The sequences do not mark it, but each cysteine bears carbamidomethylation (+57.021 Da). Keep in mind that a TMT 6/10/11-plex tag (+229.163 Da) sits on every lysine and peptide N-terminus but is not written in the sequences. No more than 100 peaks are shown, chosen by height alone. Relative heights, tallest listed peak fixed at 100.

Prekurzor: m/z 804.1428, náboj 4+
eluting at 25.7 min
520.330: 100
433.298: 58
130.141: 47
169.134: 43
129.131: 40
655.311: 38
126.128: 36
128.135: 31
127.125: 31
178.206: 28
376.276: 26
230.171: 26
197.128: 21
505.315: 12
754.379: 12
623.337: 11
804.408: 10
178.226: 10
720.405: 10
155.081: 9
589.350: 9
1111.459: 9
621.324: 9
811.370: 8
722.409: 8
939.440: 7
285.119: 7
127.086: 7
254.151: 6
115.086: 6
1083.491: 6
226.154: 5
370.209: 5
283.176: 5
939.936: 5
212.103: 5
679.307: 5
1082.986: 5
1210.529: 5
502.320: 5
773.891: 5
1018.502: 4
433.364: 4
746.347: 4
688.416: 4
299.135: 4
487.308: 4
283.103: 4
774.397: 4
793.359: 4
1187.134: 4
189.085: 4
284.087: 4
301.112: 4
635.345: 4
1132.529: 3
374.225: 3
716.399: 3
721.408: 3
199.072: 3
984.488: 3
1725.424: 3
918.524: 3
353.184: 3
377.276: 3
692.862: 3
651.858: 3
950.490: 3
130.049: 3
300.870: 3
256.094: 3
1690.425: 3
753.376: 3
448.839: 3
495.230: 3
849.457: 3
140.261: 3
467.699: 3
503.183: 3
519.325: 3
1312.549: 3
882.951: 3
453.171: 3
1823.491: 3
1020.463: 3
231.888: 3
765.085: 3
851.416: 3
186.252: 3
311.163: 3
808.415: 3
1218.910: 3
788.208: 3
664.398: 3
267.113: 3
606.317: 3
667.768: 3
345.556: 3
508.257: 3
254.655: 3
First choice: SGENEAQKEDSEDTGELSESQEK (90%)
Modified residues: only the fixed ones; Mass error: +0.2 ppm; Explained intensity: 35%; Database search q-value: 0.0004; From protein: SH3 domain-binding glutamic acid-rich protein (Sh3bgr, Q9WUZ7); Protein positions: 136-158; Protein's organism: Mus musculus; Stretches of unproven order: S1-G2, E3-E5, A6-K8, E9-D10, S11-D13, T14-E16, L17-S18, S20-Q21
Fragment annotation:
126.128,reporter
127.125,reporter
128.135,reporter
129.131,reporter
130.141,reporter
230.171,cleaved tag
374.225,b2
376.276,y1
377.276,y1 13C
487.308,y2-H2O
505.315,y2
651.858,b8^2
720.405,y4
721.408,y4 13C
746.347,b5
773.891,b10^2
774.397,b10^2 13C
808.415,b11-H2O^2
849.457,y5
939.440,b13^2
939.936,b13^2 13C
1082.986,b16^2
1083.491,b16^2 13C

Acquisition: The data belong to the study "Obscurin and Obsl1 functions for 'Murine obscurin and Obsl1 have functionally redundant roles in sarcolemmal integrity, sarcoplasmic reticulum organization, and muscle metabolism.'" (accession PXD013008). Source organism: Mus musculus. Recorded for this sample: run type: fraction series; material: tibialis anterior muscle. Digestion: trypsin. Fragmentation was carried out by HCD, with LTQ Orbitrap Elite as the instrument.